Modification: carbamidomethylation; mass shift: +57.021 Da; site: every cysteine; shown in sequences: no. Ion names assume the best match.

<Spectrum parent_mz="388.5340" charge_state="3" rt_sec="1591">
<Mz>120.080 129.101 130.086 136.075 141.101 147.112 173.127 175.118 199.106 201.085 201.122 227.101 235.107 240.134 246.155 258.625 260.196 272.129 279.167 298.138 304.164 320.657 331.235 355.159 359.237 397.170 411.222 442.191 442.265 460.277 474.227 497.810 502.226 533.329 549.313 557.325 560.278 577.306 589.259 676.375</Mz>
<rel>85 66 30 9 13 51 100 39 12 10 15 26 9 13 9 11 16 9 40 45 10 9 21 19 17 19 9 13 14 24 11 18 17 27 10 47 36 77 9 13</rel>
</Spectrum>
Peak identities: 120.08 immonium F; 129.10 y1-H2O; 130.09 y1-NH3; 147.11 y1; 240.13 b2-H2O; 260.20 y2; 279.17 y5 2+; 298.14 PEA internal; 331.24 y3; 355.16 b3-H2O; 411.22 PEAL internal; 442.27 y4-H2O; 460.28 y4; 502.23 b4-H2O; 557.33 y5; 589.26 b5-H2O
Call: EKDFSPEALK
Reliability: 99%
Elemental formula: C52H82N12O18
Calculated monoisotopic mass: 1162.5870 Da
Matched intensity: 49%
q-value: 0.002
Organism: Homo sapiens
Precursor neutral mass: 1162.580 Da

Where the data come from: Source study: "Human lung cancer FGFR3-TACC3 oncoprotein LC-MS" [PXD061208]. Derived from Homo sapiens. Sample details: strain: A549; material: cell lysate immunoprecipitate; extract: anti-FLAG immunoprecipitation. The enzyme used for digestion was trypsin. Instrument: Orbitrap Exploris 480; fragmentation: HCD.